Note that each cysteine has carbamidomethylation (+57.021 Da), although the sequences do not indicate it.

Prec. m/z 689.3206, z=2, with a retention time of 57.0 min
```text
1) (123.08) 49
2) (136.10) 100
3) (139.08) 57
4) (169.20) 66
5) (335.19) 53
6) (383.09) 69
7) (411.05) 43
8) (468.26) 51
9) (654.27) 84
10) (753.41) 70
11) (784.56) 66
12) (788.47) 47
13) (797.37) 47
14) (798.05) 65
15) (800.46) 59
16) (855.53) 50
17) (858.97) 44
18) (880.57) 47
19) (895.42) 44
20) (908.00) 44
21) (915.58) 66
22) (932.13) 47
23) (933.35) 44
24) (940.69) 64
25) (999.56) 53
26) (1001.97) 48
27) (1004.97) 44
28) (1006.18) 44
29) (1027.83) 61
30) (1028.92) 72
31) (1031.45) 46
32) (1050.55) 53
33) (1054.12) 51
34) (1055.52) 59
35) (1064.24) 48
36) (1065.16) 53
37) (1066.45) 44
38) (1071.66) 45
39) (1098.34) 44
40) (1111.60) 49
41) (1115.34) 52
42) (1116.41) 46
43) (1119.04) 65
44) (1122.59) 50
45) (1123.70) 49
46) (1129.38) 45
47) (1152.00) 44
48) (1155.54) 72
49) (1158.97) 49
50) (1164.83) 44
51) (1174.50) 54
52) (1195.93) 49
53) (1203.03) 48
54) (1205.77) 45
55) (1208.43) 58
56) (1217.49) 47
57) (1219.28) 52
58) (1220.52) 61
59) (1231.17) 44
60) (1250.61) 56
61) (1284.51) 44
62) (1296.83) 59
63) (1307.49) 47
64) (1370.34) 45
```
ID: [Gln->pyro-Glu]-QEGLGGEVICYVA
Est. probability: 0.90
Modifications: cyclisation to pyroglutamate on the N-terminus
Chemical formula: C60H92N14O21S
Calculated monoisotopic mass: 1376.6282 Da
Bond coverage: 4 of 12
Protein: Small ribosomal subunit protein uS8 (rpsH, P57577)
Residues: 118-130
Neutral mass: 1376.627 Da
Residues whose order the peaks leave open: Q1-L4, G6-E7, I9-A13
Fragment ions: 136.10 (Y immonium) | 654.27 (b7) | 753.41 (b8) | 468.26 (b5) | 411.05 (b4)

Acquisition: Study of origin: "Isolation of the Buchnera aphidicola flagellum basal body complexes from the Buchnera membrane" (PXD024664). Biological source: Buchnera aphidicola str. APS (Acyrthosiphon pisum). Buchnera cells isolated from pea aphids, lysed (lysozyme, EDTA, Triton, DNase), pH 10, 5000g spins, 30,000g pellet in TET buffer; SDS-PAGE bands excised; C18 nanoLC-MS/MS on Orbitrap Fusion, HCD; SEQUEST/Proteome Discoverer. Experimental condition: strain: APS (symbiont of Acyrthosiphon pisum); material: Buchnera cells isolated from pea aphids; host: Acyrthosiphon pisum line LSR1, 4th instar. Proteolysis: trypsin. Spectrometer: Orbitrap Fusion. Fragment m/z values are accurate only to about 0.5.